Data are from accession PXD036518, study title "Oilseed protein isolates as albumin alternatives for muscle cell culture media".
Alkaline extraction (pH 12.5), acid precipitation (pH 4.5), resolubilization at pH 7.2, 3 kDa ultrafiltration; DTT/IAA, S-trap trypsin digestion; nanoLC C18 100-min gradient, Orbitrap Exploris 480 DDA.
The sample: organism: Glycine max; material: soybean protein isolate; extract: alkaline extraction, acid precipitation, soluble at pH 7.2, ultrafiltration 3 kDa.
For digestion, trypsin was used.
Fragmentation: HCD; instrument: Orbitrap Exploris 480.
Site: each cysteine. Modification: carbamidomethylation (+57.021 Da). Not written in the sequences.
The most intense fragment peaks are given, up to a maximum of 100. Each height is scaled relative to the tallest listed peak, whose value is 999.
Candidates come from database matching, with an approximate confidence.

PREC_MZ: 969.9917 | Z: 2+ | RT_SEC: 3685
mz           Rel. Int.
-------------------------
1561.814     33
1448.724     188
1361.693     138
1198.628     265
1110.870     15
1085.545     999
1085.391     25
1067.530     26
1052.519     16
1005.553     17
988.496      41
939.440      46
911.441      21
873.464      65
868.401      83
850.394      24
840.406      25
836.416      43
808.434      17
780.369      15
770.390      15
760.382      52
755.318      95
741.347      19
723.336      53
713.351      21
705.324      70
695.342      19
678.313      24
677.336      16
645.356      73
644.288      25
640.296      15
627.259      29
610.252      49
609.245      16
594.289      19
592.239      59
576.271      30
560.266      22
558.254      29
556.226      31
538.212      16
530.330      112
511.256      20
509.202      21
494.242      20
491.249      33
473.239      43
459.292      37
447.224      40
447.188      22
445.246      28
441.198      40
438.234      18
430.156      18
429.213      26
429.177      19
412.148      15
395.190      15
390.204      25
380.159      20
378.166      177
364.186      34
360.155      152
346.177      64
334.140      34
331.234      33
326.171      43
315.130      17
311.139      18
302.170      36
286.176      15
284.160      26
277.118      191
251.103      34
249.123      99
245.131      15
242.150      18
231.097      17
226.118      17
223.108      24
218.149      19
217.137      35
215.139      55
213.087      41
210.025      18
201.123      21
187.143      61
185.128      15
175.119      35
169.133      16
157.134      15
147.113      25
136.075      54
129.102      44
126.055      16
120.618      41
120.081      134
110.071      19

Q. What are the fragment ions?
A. 147.113: y1 | 218.149: y2 | 331.234: y3 | 459.292: y4 | 530.330: y5 | 645.356: y6 | 760.382: y7 | 873.464: y8 | 988.496: y9 | 1085.545: y10 | 1198.628: y11 | 1361.693: y12 | 1448.724: y13 | 1561.814: y14 | 277.118: b2 | 378.166: b3 | 491.249: b4 | 741.347: b6 | 129.102: y1-H2O | 201.123: y2-NH3 | 1067.530: y10-H2O | 360.155: b3-H2O | 473.239: b4-H2O | 560.266: b5-H2O | 723.336: b6-H2O | 836.416: b7-H2O | 249.123: a2 | 713.351: a6 | 157.134: internal LA-CO | 185.128: internal LA | 187.143: internal TL-CO | 213.087: internal PD | 215.139: internal TL | 223.108: internal SY-CO | 231.097: internal ET | 242.150: internal QL | 251.103: internal SY | 284.160: internal TLS-H2O | 302.170: internal TLS | 315.130: internal DAQ | 326.171: internal LPD | 346.177: internal LSY-H2O | 364.186: internal LSY | 430.156: internal DDAQ | 441.198: internal PDLD | 556.226: internal PDLDD | 627.259: internal PDLDDA | 120.081: immonium F | 136.075: immonium Y

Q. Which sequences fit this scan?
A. FETLSYLPDLDDAQLAK (99%)